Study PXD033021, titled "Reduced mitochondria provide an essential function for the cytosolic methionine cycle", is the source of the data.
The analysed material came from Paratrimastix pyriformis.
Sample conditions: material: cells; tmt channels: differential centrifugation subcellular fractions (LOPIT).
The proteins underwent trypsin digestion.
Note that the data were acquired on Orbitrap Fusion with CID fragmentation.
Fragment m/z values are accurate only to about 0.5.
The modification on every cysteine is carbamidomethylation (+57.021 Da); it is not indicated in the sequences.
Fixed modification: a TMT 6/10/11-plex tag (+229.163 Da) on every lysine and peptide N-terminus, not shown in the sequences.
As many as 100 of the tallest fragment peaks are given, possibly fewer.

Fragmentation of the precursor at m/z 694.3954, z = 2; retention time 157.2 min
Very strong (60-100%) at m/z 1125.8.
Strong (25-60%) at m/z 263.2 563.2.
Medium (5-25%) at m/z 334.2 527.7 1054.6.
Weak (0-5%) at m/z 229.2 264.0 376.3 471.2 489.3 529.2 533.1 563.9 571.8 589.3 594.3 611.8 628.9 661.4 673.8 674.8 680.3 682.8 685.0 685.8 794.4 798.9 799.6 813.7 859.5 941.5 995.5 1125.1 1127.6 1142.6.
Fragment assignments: {"263.2": "y2", "334.2": "y3", "594.3": "y5", "859.5": "y8", "529.2": "b3", "794.4": "b6", "941.5": "b7", "1054.6": "b8", "1125.8": "b9"}
Candidate: TPTPPAFLAPF
Chance of being right: 99%
Formula: C66[13C]4H103N12[15N]O16
Calculated mass: 1386.7750 Da
Error: +0.9 ppm
Share of listed intensity explained: 65%
Measured neutral mass: 1386.776 Da
Specificity: one end was not made by the enzyme
Order not fixed by the main ion series: T1-T3, P4-A6, P10-F11